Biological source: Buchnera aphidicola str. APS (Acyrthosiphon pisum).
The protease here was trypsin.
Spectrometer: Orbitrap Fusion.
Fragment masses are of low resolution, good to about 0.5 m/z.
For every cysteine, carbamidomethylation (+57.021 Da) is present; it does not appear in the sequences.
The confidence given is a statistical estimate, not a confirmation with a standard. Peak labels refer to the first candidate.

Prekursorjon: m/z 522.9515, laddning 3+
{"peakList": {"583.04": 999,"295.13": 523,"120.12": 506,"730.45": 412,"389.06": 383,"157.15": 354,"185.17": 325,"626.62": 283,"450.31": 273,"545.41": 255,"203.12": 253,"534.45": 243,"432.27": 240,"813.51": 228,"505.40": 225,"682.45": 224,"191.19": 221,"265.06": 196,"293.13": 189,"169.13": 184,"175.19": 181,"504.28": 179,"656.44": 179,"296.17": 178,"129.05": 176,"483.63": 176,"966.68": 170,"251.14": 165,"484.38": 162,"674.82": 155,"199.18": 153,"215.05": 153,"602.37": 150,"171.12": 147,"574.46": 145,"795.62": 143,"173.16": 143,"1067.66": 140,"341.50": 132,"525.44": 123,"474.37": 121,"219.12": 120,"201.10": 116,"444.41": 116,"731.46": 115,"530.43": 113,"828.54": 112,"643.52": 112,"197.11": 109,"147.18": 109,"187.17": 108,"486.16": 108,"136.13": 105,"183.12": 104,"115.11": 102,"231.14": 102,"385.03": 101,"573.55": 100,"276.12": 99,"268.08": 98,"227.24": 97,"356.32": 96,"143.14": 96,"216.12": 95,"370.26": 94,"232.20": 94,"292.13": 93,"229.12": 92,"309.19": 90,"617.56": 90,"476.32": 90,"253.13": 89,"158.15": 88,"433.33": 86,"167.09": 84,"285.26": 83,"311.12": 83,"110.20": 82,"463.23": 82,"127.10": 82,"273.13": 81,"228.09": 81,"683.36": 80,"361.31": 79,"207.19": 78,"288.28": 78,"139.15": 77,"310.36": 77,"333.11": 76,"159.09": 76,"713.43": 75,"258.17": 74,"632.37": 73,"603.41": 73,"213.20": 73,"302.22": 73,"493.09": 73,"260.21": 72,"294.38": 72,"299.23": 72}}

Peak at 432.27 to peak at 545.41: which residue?
Gap of 113.14 observed, consistent with residue mass 113.08 for leucine or isoleucine (L/I).

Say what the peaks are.
110.20 is imm(H) | 120.12 is imm(F) | 157.15 is y1-18 | 175.19 is y1 | 191.19 is a2 | 219.12 is b2 | 389.06 is y11^3+ | 432.27 is y4 | 433.33 is y4 13C | 534.45 is y10^2+ | 545.41 is y5 | 583.04 is y11^2+ | 626.62 is y12^2+ | 674.82 is y13^2+ | 682.45 is y6 | 683.36 is y6 13C | 795.62 is y7 | 966.68 is y9 | 1067.66 is y10

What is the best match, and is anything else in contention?
* FAPSPTGNLHIGSIR, probability 99%

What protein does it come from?
Glutamate--tRNA ligase (gltX, P57173), residues 7 to 21.

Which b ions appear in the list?
b2.

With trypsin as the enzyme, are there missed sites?
None.

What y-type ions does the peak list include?
y1, y4, y5, y6, y7, y9, y10, y11, y12 and y13.